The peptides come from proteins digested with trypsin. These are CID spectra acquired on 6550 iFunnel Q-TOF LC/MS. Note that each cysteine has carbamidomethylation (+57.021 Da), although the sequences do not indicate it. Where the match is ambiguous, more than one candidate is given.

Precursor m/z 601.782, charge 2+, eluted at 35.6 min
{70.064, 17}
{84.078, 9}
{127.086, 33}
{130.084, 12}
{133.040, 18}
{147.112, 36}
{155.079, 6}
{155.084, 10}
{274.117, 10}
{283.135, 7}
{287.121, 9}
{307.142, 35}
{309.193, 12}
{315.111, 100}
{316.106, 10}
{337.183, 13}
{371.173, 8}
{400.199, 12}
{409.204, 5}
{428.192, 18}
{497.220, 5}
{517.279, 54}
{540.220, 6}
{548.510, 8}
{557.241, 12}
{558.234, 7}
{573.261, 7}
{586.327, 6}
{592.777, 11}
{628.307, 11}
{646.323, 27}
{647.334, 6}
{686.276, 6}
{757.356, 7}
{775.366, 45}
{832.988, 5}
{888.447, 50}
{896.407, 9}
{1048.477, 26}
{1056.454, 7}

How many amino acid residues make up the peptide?
10 amino acid residues.

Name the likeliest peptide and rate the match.
  GPCLEEPICK (0.99)

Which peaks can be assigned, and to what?
315.111 b3, 517.279 y4, 888.447 y7, 775.366 y6, 147.112 y1, 307.142 y2, 127.086 a2, 646.323 y5, 1048.477 y8, 428.192 b4, 70.064 imm. P, 400.199 a4, 557.241 b5, 628.307 y5-H2O, 592.777 precursor-H2O++, 287.121 a3, 896.407 b8, 371.173 int. PCL, 573.261 y9++, 757.356 y6-H2O, 1056.454 b9, 155.079 b2, 686.276 b6

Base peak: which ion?
m/z: 315.111 | Ion: b3 | Description: the first 3 residues (GPC), charge 1+

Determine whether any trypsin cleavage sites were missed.
The peptide contains none.

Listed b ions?
b2, b3, b4, b5, b6, b8 and b9.

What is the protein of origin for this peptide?
PLAT domain-containing protein (L484_003952, W9RJ27, Morus notabilis), residues 91 to 100.